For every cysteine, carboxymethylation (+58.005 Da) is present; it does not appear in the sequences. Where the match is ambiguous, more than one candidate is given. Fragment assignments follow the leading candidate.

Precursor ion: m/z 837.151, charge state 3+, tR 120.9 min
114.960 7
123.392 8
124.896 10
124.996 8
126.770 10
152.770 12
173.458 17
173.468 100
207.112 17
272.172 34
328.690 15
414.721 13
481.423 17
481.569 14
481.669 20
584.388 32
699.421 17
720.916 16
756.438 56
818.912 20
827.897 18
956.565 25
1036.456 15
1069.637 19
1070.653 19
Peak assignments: 584.39 y5, 699.42 y6, 756.44 y7, 956.57 y9, 1069.64 y10, 720.92 b13++, 207.11 a2
Sequence: SFSPLKEPLTIQVLTVGN[Deamidated]ALRPK
Match confidence: tentative
Observed mass: 2508.431 Da

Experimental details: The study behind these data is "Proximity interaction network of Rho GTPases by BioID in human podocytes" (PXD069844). The specimen is from Homo sapiens. Experimental condition: material: immortalized podocytes, streptavidin pulldown. Proteolysis was carried out with trypsin. Run on Orbitrap Fusion.